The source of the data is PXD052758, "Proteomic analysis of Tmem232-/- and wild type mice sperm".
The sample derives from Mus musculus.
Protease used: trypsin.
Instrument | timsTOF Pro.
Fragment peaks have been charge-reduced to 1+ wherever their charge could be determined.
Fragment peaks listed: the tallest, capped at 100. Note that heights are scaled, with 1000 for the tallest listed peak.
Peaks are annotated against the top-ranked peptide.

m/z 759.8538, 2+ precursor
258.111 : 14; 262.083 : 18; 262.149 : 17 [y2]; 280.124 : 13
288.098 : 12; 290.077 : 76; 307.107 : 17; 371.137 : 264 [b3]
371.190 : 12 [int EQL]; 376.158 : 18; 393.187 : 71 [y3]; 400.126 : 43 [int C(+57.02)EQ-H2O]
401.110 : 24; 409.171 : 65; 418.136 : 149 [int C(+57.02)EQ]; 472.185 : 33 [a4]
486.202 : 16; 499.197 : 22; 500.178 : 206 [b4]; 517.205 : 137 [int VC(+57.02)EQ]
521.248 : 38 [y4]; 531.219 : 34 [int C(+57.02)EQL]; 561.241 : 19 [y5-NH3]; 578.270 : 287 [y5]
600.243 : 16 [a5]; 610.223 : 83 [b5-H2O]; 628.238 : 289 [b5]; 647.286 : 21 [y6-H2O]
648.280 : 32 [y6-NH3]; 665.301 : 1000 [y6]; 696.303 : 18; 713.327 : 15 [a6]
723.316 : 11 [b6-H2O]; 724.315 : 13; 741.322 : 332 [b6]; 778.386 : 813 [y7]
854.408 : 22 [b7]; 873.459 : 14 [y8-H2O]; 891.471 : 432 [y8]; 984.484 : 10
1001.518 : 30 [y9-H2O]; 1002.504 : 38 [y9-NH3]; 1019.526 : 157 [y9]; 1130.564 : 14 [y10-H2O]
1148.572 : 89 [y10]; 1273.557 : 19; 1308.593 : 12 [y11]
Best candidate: (-17.03)-QVC(+57.02)EQLISGQMSR
Confidence: confident, 99%
Modifications: cyclisation to pyroglutamate on the N-terminus and carbamidomethylation on C3 | Elemental formula: C61H103N19O22S2 | Calculated mass: 1517.6966 Da | Backbone bonds with an ion: 10 of 12 | Protein match: Collagen alpha-1(XII) chain (Col12a1, Q60847) | Measured neutral mass: 1517.693 Da